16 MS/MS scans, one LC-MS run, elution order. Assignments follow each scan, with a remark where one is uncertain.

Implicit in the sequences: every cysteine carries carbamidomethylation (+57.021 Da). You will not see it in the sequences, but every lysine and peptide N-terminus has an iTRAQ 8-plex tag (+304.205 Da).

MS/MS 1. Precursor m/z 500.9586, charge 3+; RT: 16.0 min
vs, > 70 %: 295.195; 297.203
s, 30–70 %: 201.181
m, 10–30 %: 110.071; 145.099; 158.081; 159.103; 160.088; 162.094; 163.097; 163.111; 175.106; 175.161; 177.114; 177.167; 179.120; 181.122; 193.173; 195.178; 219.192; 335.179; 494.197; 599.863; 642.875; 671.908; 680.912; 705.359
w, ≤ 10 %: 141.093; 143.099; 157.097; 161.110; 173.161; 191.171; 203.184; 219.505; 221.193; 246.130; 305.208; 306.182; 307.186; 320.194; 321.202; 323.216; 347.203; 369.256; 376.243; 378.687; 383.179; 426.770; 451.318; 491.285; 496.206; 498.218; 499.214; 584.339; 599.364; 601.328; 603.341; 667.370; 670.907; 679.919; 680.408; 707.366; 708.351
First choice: AHAHLDTK (medium)
Ions assigned: 110.07 imm H | 376.24 b1 | 451.32 y1 | 584.34 b3

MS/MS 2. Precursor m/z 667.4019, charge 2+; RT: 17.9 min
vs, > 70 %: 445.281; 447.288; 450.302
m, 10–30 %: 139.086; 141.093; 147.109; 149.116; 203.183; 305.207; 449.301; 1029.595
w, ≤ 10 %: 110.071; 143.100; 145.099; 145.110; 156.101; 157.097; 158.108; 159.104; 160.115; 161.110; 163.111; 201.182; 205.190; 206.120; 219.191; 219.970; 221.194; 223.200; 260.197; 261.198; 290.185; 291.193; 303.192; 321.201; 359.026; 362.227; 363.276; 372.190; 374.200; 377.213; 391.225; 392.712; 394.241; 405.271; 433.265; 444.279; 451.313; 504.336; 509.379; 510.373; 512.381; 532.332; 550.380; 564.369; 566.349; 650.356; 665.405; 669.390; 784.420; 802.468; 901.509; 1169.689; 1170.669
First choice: GAVHDVK (fairly high)
Ions assigned: 110.07 imm H | 305.21 tag ion | 362.23 b1 | 392.71 b5^2 | 405.27 a2 | 433.27 b2 | 451.31 y1 | 504.34 a3 | 532.33 b3 | 550.38 y2 | 665.41 y3 | 669.39 b4 | 784.42 b5 | 802.47 y4

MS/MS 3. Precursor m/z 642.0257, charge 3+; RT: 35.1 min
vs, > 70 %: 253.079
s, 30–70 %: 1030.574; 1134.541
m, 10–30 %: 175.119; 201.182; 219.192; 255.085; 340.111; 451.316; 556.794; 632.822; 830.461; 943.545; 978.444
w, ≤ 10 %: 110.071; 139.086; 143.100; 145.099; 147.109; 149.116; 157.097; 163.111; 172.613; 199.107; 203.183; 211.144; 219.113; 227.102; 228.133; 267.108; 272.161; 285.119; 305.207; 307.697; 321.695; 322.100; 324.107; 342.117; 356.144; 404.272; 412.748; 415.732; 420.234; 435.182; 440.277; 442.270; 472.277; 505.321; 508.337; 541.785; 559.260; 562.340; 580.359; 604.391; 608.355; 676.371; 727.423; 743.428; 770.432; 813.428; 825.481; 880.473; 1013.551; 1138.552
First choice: HTVLSPEEFEK (fairly high)
Ions assigned: 110.07 imm H | 272.16 b2^2 | 321.70 b3^2 | 412.75 b5-H2O^2 | 442.27 b1 | 451.32 y1 | 541.79 y6^2 | 562.34 y2-H2O | 580.36 y2 | 727.42 y3

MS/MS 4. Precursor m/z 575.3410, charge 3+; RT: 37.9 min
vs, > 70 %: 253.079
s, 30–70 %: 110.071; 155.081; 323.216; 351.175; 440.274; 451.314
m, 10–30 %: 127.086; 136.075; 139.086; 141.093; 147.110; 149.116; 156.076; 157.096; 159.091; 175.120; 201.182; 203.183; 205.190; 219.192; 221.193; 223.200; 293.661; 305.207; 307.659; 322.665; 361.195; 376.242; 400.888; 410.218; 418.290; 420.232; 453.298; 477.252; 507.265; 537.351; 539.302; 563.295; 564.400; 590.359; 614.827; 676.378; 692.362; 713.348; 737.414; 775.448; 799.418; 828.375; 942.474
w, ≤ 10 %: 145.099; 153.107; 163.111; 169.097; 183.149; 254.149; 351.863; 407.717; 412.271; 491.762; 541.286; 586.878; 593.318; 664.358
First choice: EELVADQALK (fairly high)
Ions assigned: 451.31 y1 | 563.30 b2 | 564.40 y2 | 676.38 b3 | 775.45 b4

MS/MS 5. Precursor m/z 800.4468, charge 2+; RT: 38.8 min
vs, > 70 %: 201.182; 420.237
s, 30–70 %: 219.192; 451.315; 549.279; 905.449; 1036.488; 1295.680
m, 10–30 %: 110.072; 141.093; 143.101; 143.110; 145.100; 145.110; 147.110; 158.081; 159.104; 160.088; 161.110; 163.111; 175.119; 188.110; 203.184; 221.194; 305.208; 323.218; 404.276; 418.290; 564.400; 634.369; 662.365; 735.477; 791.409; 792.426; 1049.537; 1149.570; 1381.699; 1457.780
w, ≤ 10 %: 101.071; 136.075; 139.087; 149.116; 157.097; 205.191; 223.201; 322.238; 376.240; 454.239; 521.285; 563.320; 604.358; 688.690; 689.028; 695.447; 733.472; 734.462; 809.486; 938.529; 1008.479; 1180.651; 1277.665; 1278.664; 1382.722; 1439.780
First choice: DEIENMIK (high)
Ions assigned: 420.24 b1 | 451.32 y1 | 521.29 a2 | 549.28 b2 | 564.40 y2 | 634.37 a3 | 662.37 b3 | 695.45 y3 | 791.41 b4 | 809.49 y4 | 905.45 b5 | 938.53 y5 | 1036.49 b6 | 1149.57 b7 | 1180.65 y7

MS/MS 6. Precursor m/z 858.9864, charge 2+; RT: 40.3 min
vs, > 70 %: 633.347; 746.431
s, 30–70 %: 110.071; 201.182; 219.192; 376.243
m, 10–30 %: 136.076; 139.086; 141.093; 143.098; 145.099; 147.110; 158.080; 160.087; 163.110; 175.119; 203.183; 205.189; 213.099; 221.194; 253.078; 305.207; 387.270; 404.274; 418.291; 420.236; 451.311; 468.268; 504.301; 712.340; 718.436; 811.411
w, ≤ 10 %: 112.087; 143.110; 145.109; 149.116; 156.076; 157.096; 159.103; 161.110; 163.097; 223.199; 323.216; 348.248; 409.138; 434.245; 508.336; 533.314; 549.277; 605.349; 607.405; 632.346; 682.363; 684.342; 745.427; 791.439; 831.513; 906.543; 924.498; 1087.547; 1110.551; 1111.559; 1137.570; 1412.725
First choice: DEYVLADVGK (fairly high)
Ions assigned: 136.08 imm Y | 420.24 b1 | 451.31 y1 | 508.34 y2 | 549.28 b2 | 607.41 y3 | 684.34 a3 | 712.34 b3 | 811.41 b4 | 906.54 y6 | 924.50 b5 | 1110.55 b7 | 1111.56 b7 13C

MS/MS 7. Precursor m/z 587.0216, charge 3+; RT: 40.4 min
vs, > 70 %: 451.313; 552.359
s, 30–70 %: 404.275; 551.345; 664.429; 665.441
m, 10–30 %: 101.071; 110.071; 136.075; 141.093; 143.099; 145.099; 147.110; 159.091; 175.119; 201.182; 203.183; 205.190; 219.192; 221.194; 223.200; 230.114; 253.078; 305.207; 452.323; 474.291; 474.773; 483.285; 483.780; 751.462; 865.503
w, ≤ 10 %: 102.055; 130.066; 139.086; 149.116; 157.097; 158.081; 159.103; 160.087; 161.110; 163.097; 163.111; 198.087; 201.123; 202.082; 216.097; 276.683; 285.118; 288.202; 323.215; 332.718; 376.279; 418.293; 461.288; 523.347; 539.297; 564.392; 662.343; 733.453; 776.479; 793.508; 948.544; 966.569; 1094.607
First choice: VFLSNTQITK (high)
Ions assigned: 101.07 imm Q | 198.09 int(NT-H2O) | 201.12 int(LS) | 202.08 int(SN) | 216.10 int(NT) | 230.11 int(TQ) | 276.68 y2^2 | 376.28 a1 | 404.28 b1 | 451.31 y1 | 523.35 a2 | 551.35 b2 | 552.36 y2 | 664.43 b3 | 665.44 y3 | 733.45 b4-H2O | 751.46 b4 | 776.48 y4-NH3 | 793.51 y4 | 865.50 b5 | 948.54 b6-H2O | 966.57 b6 | 1094.61 b7

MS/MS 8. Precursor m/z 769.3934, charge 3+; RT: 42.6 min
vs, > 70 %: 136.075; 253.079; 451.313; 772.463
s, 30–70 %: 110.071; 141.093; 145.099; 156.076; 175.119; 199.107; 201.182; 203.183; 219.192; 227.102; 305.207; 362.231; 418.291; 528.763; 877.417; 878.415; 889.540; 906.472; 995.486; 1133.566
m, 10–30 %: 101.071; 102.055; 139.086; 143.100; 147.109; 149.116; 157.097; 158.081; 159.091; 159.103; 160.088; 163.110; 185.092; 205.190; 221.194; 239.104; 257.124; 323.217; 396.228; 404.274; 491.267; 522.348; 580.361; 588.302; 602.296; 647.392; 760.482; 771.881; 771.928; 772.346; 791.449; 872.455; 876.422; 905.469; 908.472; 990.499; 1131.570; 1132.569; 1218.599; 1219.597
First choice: GPCEQLVSPEPEIYVER (fairly high)
Ions assigned: 101.07 imm Q | 102.06 imm E | 136.08 imm Y | 175.12 y1 | 362.23 b1 | 876.42 b5 | 905.47 y7 | 1131.57 y9 | 1218.60 y10 | 1219.60 y10 13C

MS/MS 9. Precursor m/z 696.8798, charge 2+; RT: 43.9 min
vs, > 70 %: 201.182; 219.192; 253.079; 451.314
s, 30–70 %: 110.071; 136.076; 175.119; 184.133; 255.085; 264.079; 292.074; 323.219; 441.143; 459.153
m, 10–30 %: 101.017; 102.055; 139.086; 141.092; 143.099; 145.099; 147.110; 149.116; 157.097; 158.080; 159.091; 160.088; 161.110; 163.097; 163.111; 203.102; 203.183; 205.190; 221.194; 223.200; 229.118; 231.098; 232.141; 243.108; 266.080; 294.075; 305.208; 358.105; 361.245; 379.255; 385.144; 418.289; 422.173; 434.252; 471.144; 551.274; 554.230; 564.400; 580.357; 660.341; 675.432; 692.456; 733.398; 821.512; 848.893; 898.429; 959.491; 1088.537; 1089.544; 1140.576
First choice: EAIDLWEGR (fairly high)
Ions assigned: 102.06 imm E | 159.09 imm W | 175.12 y1 | 232.14 y2 | 434.25 b1 | 660.34 y5 | 733.40 b4 | 959.49 y8

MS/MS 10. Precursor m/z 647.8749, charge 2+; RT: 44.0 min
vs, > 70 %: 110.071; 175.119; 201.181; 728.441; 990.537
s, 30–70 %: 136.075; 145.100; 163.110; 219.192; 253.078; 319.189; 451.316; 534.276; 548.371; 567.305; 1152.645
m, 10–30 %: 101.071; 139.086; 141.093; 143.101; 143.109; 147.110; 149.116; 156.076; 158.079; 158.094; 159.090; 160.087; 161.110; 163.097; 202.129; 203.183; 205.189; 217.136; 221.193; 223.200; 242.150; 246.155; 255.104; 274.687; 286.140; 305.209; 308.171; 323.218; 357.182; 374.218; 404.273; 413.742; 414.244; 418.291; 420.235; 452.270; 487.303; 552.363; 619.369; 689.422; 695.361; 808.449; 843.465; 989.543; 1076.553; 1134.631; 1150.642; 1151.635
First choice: FDQLIQAR (high)
Ions assigned: 101.07 imm Q | 158.09 y1-NH3 | 175.12 y1 | 246.16 y2 | 357.18 y3-NH3 | 374.22 y3 | 487.30 y4 | 567.31 b2 | 695.36 b3 | 728.44 y6 | 808.45 b4 | 843.47 y7

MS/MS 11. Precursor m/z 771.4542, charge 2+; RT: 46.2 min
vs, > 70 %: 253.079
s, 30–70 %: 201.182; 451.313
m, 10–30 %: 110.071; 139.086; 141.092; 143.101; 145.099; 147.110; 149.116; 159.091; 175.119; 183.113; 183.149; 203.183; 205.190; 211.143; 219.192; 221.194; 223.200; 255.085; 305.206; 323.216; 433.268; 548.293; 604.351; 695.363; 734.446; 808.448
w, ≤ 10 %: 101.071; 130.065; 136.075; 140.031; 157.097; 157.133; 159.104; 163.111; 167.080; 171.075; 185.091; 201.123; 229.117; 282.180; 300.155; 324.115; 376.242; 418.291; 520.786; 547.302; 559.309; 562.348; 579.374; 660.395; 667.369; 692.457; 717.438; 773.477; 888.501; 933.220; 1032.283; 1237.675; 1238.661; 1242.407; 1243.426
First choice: QDFLPWK (fairly high)
Ions assigned: 101.07 imm Q | 159.09 imm W | 433.27 b1 | 451.31 y1 | 548.29 b2 | 667.37 a3 | 695.36 b3 | 734.45 y3 | 808.45 b4

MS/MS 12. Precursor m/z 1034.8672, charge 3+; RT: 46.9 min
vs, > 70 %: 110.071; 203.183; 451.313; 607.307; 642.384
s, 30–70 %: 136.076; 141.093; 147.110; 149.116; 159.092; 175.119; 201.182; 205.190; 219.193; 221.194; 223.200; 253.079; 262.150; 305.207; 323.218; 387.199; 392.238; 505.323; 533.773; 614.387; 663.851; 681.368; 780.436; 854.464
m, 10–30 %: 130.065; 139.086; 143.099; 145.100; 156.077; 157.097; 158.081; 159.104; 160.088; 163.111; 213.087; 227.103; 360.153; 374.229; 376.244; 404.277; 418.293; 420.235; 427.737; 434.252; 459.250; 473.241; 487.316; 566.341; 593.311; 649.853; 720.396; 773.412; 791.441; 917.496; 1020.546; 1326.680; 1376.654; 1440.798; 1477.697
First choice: SLHPDPDFILWTGDDTAHVDDK (fairly high)
Ions assigned: 110.07 imm H | 159.09 imm W | 213.09 int(PD) | 360.15 int(PDF) | 392.24 b1 | 427.74 b5^2 | 451.31 y1 | 459.25 y5^2 | 487.32 b2-H2O | 505.32 b2 | 533.77 b7^2 | 566.34 y2 | 607.31 b8^2 | 614.39 a3 | 642.38 b3 | 663.85 b9^2 | 681.37 y3 | 720.40 b10^2 | 780.44 y4 | 854.46 b5 | 917.50 y5 | 1326.68 b9 | 1376.65 y10 | 1477.70 y11

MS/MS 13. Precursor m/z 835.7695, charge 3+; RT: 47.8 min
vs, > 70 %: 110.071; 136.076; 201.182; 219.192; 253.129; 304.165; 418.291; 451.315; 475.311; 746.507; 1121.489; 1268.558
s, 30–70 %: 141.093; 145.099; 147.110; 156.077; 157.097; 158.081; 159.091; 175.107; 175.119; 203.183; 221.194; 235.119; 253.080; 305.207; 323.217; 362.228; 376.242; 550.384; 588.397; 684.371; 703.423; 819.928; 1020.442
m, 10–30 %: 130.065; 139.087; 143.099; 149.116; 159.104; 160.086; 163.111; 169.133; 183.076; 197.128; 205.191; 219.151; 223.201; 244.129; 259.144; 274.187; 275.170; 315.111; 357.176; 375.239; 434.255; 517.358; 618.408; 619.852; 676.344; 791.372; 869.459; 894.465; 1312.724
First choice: ELMSEMGYDGDNIPVVK (fairly high)
Ions assigned: 136.08 imm Y | 434.26 b1 | 451.32 y1 | 550.38 y2 | 746.51 y4 | 894.47 b5

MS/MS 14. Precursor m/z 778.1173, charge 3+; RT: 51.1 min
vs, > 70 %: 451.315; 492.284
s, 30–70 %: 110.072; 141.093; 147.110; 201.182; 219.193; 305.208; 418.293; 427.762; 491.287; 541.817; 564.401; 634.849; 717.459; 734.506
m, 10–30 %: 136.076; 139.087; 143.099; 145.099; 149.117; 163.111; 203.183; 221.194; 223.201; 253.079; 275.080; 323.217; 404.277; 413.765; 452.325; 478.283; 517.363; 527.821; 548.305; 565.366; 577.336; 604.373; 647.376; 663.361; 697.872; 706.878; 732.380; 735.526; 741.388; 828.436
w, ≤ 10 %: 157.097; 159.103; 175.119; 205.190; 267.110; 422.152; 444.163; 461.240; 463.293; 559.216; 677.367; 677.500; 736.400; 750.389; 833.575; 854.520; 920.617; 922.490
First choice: WILHEVADGSSVGIIK (high)
Ions assigned: 110.07 imm H | 157.10 int(VG) | 267.11 int(HE) | 427.76 b4^2 | 451.32 y1 | 463.29 a1 | 491.29 b1 | 492.28 b5^2 | 541.82 b6^2 | 564.40 y2 | 577.34 b7^2 | 604.37 b2 | 634.85 b8^2 | 663.36 b9^2 | 697.87 b10-H2O^2 | 706.88 b10^2 | 717.46 b3 | 734.51 y4 | 741.39 b11-H2O^2 | 750.39 b11^2 | 828.44 b13^2 | 833.58 y5 | 854.52 b4

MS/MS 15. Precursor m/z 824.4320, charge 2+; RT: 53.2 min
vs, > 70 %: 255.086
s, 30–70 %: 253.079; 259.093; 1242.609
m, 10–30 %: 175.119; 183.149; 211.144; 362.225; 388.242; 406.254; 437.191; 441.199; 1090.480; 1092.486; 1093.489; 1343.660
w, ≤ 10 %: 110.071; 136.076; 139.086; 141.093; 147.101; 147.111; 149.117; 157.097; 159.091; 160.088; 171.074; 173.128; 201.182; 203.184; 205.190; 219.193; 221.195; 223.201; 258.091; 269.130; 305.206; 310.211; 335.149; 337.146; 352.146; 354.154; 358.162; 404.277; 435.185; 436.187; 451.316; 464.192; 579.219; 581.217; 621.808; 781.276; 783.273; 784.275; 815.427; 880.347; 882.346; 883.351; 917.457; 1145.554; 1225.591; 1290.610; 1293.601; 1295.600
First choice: TPPMGWLAWER (fairly high)
Ions assigned: 159.09 imm W | 175.12 y1 | 621.81 y10^2 | 815.43 parent-H2O^2 | 917.46 y7 | 1145.55 y9 | 1225.59 y10-NH3 | 1242.61 y10

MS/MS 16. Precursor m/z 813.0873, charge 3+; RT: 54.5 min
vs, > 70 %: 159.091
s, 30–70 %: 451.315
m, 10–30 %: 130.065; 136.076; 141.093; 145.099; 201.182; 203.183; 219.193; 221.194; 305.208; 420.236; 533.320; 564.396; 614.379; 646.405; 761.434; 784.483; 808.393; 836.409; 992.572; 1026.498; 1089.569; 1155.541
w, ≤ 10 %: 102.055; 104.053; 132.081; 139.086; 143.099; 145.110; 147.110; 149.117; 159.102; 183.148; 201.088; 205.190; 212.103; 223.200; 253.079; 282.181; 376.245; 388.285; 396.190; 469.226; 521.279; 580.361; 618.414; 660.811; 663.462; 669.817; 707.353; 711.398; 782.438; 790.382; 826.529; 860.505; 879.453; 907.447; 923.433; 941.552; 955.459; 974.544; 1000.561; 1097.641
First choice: AM[Oxidation]AEEAWQTVSEGLYK (low); else AMAEEAW[Oxidation]QTVSEGLYK (low)
Same sequence; the site is what is uncertain.
Ions assigned (best match): 102.06 imm E | 104.05 imm M | 136.08 imm Y | 159.09 imm W | 305.21 tag ion | 376.25 b1 | 451.32 y1 | 614.38 y2 | 784.48 y4 | 923.43 b6 | 1000.56 y6
Apparently also in the isolation window: DLLDVNDWMDEATKPLAMEK (4+, m/z 812.43): 533.32 b2 | 580.36 y2 | 646.41 b3 | 711.40 y3 | 761.43 b4 | 782.44 y4 | 974.54 b6 | 992.57 y6 | 1089.57 b7

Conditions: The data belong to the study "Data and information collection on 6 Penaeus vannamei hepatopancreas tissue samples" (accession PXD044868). The sample was obtained from Penaeus vannamei. Experimental condition: material: hepatopancreas; treatment: white spot syndrome virus infection; time: 12 h post infection. The proteins underwent trypsin digestion. The peptides were measured on Q Exactive HF.